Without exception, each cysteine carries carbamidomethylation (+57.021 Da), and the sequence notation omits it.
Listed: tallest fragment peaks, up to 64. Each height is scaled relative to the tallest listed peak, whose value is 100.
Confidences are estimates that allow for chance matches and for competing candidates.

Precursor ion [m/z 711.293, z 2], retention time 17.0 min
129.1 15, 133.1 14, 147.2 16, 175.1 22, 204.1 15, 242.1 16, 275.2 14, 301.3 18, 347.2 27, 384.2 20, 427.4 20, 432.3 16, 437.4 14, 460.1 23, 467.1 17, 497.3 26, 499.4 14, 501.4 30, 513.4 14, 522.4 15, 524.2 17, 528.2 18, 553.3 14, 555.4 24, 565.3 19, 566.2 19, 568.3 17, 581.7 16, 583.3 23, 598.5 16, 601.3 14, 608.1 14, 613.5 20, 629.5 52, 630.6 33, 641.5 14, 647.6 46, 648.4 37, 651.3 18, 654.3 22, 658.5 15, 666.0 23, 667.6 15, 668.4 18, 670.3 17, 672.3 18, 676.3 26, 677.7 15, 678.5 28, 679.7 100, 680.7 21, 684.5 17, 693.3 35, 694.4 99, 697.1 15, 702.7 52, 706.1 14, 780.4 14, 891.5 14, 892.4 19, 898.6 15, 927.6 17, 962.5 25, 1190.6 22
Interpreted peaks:
a1	133.1
y1	175.1
a2	204.1
b3	347.2
a4	432.3
b4	460.1
b5-H2O	513.4
y5	629.5
parent-H2O++	702.7
y7	891.5
y8	962.5
y10	1190.6
Peptide candidates:
* CADLADM[+15.9949]PENNR (probable, 90%)
Modifications: oxidation on M7
Molecular formula: C54H88N18O23S2
Calculated mass: 1420.5711 Da
Bonds covered: 6 of 11
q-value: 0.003
Protein match: Transmembrane protein (TGME49_277920, A0A125YJC5)
Species: Toxoplasma gondii
Residues whose order the peaks leave open: C1-A2, D6-M7, P8-N11

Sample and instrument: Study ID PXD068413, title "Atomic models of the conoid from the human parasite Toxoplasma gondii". The sample under study is from Toxoplasma gondii. Cryo-EM structures of the Toxoplasma gondii conoid complexes were determined and conoid proteins identified. Proteomics of isolated conoid preparations (gel-separated, pooled sections) supported protein identification; a single run is deposited. Digestion of the proteins employed trypsin. What were the spectra measured on? Orbitrap Eclipse. Fragment tolerance: 0.5 m/z.